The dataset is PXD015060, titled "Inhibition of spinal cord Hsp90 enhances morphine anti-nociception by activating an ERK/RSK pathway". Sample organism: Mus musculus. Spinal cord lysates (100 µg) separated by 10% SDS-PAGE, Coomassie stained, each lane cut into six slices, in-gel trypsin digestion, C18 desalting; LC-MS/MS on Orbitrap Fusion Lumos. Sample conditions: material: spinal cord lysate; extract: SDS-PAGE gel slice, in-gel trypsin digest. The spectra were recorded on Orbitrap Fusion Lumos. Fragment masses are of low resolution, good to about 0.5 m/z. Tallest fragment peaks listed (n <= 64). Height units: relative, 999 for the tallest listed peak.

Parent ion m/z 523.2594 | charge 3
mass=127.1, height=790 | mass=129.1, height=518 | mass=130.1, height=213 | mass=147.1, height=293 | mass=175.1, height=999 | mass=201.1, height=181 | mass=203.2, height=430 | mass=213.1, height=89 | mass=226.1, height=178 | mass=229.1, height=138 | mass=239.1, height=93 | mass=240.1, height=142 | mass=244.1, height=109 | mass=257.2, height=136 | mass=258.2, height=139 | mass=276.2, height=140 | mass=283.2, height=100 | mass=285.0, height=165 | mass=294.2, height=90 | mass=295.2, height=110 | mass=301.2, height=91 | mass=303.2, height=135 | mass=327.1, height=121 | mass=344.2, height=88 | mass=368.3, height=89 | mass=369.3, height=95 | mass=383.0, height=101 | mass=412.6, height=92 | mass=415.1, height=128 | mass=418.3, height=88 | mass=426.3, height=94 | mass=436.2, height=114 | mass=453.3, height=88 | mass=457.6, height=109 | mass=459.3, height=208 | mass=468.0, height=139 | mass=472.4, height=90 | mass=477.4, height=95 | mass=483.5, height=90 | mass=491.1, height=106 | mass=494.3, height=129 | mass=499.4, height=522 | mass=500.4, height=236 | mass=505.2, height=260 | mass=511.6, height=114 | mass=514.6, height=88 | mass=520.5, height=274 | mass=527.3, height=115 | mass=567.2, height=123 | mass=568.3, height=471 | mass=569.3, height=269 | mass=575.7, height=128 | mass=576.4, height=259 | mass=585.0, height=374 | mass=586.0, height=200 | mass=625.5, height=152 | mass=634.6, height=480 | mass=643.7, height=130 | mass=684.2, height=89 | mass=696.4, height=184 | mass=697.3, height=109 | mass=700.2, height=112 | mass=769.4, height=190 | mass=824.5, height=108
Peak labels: 175.1 [y1] | 203.2 [b2] | 303.2 [y2] | 499.4 [y4] | 500.4 [y4 isotope] | 568.3 [y5-H3PO4]
ID: AMVESQQKS[Phospho]PVKR
How sure: very strong, 99%
Formula: C62H111N20O23PS
Calculated mass: 1566.7589 Da
Intensity explained: 23%
Backbone bonds with an ion: 4 of 12
From protein: Dystonin (Dst, Q91ZU6)
Residues: 1373-1385
Species: Mus musculus
Observed mass: 1566.756 Da